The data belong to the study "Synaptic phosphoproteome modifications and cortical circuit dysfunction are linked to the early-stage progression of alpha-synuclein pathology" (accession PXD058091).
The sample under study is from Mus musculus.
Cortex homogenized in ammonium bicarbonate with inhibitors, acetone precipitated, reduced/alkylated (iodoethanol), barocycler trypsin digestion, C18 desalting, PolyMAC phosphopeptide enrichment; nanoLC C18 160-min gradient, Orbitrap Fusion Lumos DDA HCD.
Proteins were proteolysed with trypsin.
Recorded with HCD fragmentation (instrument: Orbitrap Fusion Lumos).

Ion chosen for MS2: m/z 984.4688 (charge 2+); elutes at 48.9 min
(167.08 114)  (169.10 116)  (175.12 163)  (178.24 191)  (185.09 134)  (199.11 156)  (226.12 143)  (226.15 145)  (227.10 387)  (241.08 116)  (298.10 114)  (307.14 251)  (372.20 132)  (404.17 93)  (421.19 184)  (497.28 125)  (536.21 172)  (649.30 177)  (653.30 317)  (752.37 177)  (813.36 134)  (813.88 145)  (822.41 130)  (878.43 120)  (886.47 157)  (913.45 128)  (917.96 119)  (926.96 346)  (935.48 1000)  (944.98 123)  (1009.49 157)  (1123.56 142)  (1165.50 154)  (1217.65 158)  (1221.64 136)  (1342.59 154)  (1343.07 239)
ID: NRTPS[+79.9663]DVKELVLDNC[+57.0215]K (favoured) or NRT[+79.9663]PSDVKELVLDNC[+57.0215]K (outside chance)
Positional isomers that this scan does not fully resolve.
Interpreted peaks for the leading candidate: y2 (307.14) | y3 (421.19) | y4 (536.21) | y5 (649.30) | y10 (1217.65) | b3 (372.20) | y3-NH3 (404.17) | b6-H3PO4 (653.30) | b7-H3PO4 (752.37) | b9-H3PO4 (1009.49) | b11-H3PO4 (1221.64) | prec-H3PO4++ (935.48) | internal-TP (199.11)